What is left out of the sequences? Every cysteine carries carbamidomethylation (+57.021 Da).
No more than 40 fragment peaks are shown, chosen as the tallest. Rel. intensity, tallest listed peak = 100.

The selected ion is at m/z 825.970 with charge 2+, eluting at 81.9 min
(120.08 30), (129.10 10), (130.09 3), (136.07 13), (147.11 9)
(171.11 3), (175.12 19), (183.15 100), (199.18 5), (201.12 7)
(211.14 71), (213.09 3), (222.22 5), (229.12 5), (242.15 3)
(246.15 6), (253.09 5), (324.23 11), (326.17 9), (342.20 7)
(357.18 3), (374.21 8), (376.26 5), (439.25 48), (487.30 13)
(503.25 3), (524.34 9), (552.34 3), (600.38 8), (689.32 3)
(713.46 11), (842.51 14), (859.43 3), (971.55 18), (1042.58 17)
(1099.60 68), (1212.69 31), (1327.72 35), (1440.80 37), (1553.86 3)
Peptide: PILDLGAEELILQAR
Confidence: high
Modified residues: none
Share of listed intensity explained: 82%
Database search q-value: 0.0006
Protein match: Armadillo repeat-containing protein 6 (Armc6, Q8BNU0)
Location: 418-432
Species: Mus musculus
Order not fixed by the main ion series: P1-I2
Identified fragments:
ion	m/z
a2	183.15
b2	211.14
y10	1099.60
b4	439.25
y13	1440.80
y12	1327.72
y11	1212.69
y1	175.12
y8	971.55
y9	1042.58
y7	842.51
y4	487.30
b3	324.23
y6	713.46
y3	374.21
y5	600.38
int. LD-CO	201.12
int. ILD	342.20
y2	246.15
int. LD	229.12
int. DLGA	357.18
b5	552.34
int. LG	171.11
int. LQ	242.15

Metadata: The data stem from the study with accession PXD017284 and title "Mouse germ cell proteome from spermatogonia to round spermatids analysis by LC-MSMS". Sample species: Mus musculus. Experimental condition: material: male germ cells; fraction: fraction 3. Proteolysis: trypsin. Fragmentation by HCD; spectra measured on Q Exactive HF.